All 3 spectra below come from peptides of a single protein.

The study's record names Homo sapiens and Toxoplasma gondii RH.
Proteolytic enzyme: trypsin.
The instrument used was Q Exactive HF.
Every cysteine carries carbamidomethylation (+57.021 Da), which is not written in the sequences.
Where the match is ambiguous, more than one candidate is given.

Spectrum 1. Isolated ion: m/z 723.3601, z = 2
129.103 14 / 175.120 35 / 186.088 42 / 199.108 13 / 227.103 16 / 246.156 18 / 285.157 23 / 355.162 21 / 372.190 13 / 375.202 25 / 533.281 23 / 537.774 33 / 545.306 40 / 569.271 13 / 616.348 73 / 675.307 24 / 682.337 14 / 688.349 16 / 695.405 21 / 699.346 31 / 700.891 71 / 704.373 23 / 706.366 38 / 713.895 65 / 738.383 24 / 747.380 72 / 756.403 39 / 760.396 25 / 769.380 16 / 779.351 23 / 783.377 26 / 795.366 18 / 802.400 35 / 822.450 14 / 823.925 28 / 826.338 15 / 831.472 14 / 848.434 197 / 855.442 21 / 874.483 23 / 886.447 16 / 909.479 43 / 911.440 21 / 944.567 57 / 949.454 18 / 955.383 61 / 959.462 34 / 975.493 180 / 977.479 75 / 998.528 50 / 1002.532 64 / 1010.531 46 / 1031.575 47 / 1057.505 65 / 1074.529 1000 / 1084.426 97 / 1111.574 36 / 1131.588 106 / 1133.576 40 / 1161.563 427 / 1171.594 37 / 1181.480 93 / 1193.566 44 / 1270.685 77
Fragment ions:
* 175.120 = y1
* 246.156 = y2
* 375.202 = y3
* 545.306 = y5
* 616.348 = y6
* 747.380 = y7
* 848.434 = y8
* 977.479 = y9
* 1074.529 = y10
* 537.774 = y10^2
* 1161.563 = y11
* 186.088 = b2
* 285.157 = b3
* 372.190 = b4
* 959.462 = y9-H2O
* 1057.505 = y10-NH3
* 355.162 = b4-NH3
* 199.108 = internal PE-CO
* 227.103 = internal PE
Interpretation: ANVSPETMAGIEAR
Certainty: 0.99
Likely interfering peptide: VTLRPYLTPNDR [z=2] - b8 944.567, y8 975.493, y9 1131.588, b11 1270.685

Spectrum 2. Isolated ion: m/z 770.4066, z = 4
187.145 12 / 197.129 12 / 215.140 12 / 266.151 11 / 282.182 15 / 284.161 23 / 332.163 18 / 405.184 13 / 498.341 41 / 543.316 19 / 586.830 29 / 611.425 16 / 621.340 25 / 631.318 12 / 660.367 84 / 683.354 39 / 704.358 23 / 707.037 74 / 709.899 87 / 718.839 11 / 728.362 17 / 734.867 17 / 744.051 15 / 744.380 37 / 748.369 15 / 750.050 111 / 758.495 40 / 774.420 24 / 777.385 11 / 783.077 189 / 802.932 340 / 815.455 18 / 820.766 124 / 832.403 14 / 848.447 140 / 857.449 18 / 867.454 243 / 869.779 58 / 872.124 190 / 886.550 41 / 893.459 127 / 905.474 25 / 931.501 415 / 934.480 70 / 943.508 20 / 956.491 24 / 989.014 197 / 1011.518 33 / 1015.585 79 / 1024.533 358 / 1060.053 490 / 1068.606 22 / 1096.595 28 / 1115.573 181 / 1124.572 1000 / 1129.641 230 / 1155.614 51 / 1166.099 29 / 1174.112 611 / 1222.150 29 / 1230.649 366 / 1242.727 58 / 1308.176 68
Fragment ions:
* 543.316 = y9^2
* 586.830 = y10^2
* 660.367 = y11^2
* 709.899 = y12^2
* 774.420 = y13^2
* 802.932 = y14^2
* 867.454 = y15^2
* 931.501 = y16^2
* 621.340 = y16^3
* 989.014 = y17^2
* 1024.533 = y18^2
* 683.354 = y18^3
* 1060.053 = y19^2
* 707.037 = y19^3
* 1124.572 = y20^2
* 750.050 = y20^3
* 1174.112 = y21^2
* 783.077 = y21^3
* 1230.649 = y22^2
* 820.766 = y22^3
* 869.779 = y23^3
* 893.459 = y24^3
* 215.140 = b2
* 815.455 = y6-NH3
* 1068.606 = y9-NH3
* 197.129 = b2-H2O
* 284.161 = b3-H2O
* 187.145 = a2
* 332.163 = internal AM[Oxidation]L
Interpretation: LTSVAM[Oxidation]LVEAADKEGEVFSGPVYLRPQR
Certainty: 0.99

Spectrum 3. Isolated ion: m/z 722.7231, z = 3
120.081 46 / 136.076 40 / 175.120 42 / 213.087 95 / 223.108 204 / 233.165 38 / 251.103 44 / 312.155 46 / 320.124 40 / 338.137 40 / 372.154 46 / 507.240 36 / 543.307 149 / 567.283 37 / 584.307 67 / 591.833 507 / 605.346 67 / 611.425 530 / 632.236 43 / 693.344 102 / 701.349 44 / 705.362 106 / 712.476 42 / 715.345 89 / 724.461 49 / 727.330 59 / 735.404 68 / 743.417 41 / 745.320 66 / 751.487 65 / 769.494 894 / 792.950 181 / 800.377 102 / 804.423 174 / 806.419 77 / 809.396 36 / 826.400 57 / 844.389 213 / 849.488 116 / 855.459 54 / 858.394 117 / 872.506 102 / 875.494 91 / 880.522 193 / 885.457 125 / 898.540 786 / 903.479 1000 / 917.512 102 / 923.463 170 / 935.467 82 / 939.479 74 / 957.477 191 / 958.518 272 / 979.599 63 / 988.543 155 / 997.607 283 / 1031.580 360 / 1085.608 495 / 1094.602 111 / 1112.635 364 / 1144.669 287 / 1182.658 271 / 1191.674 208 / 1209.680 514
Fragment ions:
* 175.120 = y1
* 611.425 = y5
* 712.476 = y6
* 769.494 = y7
* 898.540 = y8
* 997.607 = y9
* 1112.635 = y10
* 1209.680 = y11
* 605.346 = y11^2
* 584.307 = b5
* 715.345 = b6
* 844.389 = b7
* 957.477 = b8
* 751.487 = y7-H2O
* 880.522 = y8-H2O
* 979.599 = y9-H2O
* 1191.674 = y11-H2O
* 567.283 = b5-NH3
* 213.087 = internal PD
* 312.155 = internal PDV
* 372.154 = internal DQQ
Interpretation: LVDQQMELPDVEGTPLLIR
Certainty: 0.99

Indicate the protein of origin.
Nuclear factor NF7 (BN1205_002980, B9QD54, Toxoplasma gondii).

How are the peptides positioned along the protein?
LTSVAMLVEAADKEGEVFSGPVYLRPQR (83-110), ANVSPETMAGIEAR (236-249), LVDQQMELPDVEGTPLLIR (390-408).

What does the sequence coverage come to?
The coverage comes to 61 of 497 residues, or 12%.